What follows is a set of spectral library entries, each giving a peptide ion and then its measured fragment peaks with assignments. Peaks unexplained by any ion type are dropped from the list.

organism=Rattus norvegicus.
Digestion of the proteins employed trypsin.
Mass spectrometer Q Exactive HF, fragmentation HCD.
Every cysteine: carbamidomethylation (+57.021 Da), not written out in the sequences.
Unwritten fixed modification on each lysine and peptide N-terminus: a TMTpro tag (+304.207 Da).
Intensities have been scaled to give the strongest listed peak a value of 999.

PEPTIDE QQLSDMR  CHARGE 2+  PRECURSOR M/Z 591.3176
157.109 24 y1-H2O
158.093 129 y1-NH3
175.119 341 y1
242.150 17 internal-QL
289.133 123 y2-NH3
305.215 130 whole tag
306.160 999 y2
404.160 27 y3-NH3
405.278 31 a1
421.186 14 y3
433.274 133 b1
491.191 18 y4-NH3
508.218 15 y4
533.336 17 a2
561.332 101 b2
621.303 26 y5
674.417 22 b3
749.359 17 y6
876.476 55 b5
ID confidence: 0.99

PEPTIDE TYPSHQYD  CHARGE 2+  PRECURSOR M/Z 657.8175
136.076 194 Y immonium
197.103 28 internal-SH-CO
207.087 35 internal-SH-H2O
225.098 72 internal-SH
264.134 98 internal-QY-CO
266.124 234 internal-HQ
292.129 34 internal-QY
297.108 48 y2
304.140 52 internal-PSH-H2O
305.214 81 whole tag
322.150 55 internal-PSH
353.156 54 internal-SHQ
378.267 48 a1
406.261 581 b1
407.155 174 y3-H2O
436.732 88 b5-H2O++
445.737 76 b5++
450.209 103 internal-PSHQ
509.767 83 b6++
541.330 173 a2
551.314 170 b2-H2O
562.225 50 y4
569.325 999 b2
613.272 34 internal-PSHQY
666.377 61 b3
725.414 243 a4
729.283 35 y6-NH3
735.399 476 b4-H2O
746.310 38 y6
753.409 894 b4
862.472 73 a5
872.458 24 b5-H2O
890.467 57 b5
ID confidence: 0.99

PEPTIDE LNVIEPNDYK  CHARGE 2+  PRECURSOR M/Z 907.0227
136.076 56 Y immonium
186.124 69 internal-NV-CO
212.103 39 internal-PN
214.119 89 internal-NV
305.214 578 whole tag
327.129 150 internal-PND
327.203 61 internal-NVI
390.303 390 a1
418.298 703 b1
451.320 621 y1
490.194 52 internal-PNDY
504.346 89 a2
532.342 999 b2
603.415 462 a3
614.383 564 y2
631.410 820 b3
716.499 93 a4
729.413 106 y3
744.494 410 b4
843.453 77 y4
845.539 50 a5
856.508 43 b5-NH3
873.536 370 b5
940.506 686 y5
1051.536 82 y6-H2O
1069.550 74 y6
1199.659 43 b8
ID confidence: 0.99